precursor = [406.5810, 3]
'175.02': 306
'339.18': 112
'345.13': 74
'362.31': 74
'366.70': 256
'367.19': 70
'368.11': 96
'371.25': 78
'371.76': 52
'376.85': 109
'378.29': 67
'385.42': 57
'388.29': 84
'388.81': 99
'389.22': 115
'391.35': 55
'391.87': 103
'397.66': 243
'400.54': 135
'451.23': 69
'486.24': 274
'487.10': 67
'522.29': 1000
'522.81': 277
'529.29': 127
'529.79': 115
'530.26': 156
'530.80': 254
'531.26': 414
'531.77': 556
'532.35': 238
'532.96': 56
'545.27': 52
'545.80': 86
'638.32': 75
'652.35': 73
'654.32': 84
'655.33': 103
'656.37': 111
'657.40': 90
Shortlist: {"[+304.2071]-TGLRPVDR": 0.98}
Calculated monoisotopic mass: 1216.7213 Da
Precursor error: -0.1 ppm
Share of listed intensity explained: 35%
Bonds covered: 3 of 7
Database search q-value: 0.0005
Source protein: histidine kinase (KY5_3798, A0A291QBD2)
Residues: 199-206
Species: Streptomyces formicae
Stretches of unproven order: T1-R4, V6-D7
Fragment ions: [(175.02, "y1 +R"), (389.22, "y3 +VD"), (486.24, "y4 +P"), (366.70, "b4²⁺"), (522.29, "b7²⁺ +PVD"), (371.25, "y3-H2O"), (400.54, "p-H2O³⁺"), (487.10, "y4 M+1")]

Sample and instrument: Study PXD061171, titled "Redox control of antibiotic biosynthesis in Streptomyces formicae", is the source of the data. Sample from Streptomyces formicae. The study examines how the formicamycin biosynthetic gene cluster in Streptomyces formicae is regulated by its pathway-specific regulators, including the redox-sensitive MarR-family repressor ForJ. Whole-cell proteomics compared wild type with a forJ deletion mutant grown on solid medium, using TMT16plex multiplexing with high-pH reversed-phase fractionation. Conditions of this sample: material: whole-cell biomass; medium: SFM agar; time: 5 days growth. The sample was digested using trypsin. The fragmentation method was CID, and the measurements were made on Orbitrap Eclipse. Expect fragment mass errors of up to 0.5 m/z.